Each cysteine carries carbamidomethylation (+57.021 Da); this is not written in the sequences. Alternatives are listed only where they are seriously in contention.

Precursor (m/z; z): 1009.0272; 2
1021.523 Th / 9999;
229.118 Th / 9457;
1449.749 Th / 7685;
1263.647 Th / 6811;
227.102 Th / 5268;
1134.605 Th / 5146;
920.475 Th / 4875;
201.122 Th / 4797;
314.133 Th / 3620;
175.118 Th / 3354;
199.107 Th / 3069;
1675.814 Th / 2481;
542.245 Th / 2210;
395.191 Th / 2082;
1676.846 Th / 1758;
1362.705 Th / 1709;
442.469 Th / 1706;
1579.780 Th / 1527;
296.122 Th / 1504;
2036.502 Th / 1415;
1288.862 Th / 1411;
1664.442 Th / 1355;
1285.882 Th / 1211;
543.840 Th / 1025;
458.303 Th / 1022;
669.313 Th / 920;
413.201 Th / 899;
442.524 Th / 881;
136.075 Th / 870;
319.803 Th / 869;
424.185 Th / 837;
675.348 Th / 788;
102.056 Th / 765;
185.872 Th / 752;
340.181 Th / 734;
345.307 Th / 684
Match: VELPESVELTGFEEALVR (confident)
Monoisotopic mass: 2016.0415 Da
Mass error: -0.8 ppm
Matched intensity: 76%
Bond coverage: 9 of 17
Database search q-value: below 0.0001
Protein: Uncharacterized protein (HMPREF9195_02089, A0AA87TE81)
Order not shown by the fragments: V1-E2, L3-E5, G11-E14, A15-V17
Fragment matches:
175.118	y1
458.303	y4
920.475	y8
1021.523	y9
1134.605	y10
1263.647	y11
1362.705	y12
1449.749	y13
229.118	b2
201.122	a2
199.107	int PE-CO
227.102	int PE
296.122	int PES-H2O
314.133	int PES
340.181	int ELP
413.201	int PESV
542.245	int PESVE

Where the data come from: Recorded for this sample: material: cell pellet. The protein sample was treated with trypsin for digestion. Data acquired on Q Exactive.